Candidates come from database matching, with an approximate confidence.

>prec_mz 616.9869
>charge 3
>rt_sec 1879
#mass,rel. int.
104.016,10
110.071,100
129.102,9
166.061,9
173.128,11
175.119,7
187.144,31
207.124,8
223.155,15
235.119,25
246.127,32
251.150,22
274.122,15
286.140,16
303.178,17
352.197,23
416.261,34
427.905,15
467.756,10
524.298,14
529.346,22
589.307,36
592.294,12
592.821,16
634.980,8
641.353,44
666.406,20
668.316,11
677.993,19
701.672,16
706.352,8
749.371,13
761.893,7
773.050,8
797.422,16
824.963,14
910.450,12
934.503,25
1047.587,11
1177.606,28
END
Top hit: C(pam)VVADIPGIIEGAHNNR
Estimated confidence: possible
Observed mass: 1847.939 Da
Peak identities: y1 (175.119), y6 (668.316), y8 (910.450), y11 (1177.606), y11^2+ (589.307), b2 (274.122), a2 (246.127), int. VAD (286.140), imm. H (110.071)

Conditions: Sample organism: Akkermansia muciniphila ATCC BAA-835. Sample conditions: strain: MucT (ATCC BAA-835); material: cells; medium: basal medium; treatment: vehicle control; time: 21 h. The proteins had been digested by trypsin. Spectra were acquired by HCD fragmentation; the instrument was Orbitrap Exploris 480.